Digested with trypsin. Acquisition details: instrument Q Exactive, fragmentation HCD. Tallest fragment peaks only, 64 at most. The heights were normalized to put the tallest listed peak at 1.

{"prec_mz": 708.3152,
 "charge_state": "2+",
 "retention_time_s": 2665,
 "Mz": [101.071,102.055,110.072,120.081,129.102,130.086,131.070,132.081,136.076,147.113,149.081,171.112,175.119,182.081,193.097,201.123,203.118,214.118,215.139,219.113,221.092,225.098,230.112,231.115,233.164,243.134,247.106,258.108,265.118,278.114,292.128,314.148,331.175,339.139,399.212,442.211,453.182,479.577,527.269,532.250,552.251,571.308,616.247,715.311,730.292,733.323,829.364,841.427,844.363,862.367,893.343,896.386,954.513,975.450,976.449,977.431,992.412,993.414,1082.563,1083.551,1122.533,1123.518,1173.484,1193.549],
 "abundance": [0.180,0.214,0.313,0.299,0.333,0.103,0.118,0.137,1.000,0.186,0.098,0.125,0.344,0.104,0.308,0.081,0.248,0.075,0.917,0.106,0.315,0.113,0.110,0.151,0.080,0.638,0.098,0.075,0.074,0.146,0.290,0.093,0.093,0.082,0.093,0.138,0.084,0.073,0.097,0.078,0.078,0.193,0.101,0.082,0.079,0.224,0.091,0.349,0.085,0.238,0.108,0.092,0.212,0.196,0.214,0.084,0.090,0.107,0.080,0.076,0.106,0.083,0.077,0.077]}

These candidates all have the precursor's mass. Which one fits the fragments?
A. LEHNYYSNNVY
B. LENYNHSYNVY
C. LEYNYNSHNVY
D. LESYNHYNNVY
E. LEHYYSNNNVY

Option C: LEYNYNSHNVY.

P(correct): 99%
Ions assigned: 102.055 [immonium E], 110.072 [immonium H], 136.076 [immonium Y], 182.081 [y1], 215.139 [a2], 243.134 [b2], 339.139 [int NSH], 453.182 [int NSHN], 532.250 [y4], 715.311 [y6-18], 733.323 [y6], 896.386 [y7], 992.412 [y8-18], 993.414 [y8-18 iso1], 1173.484 [y9]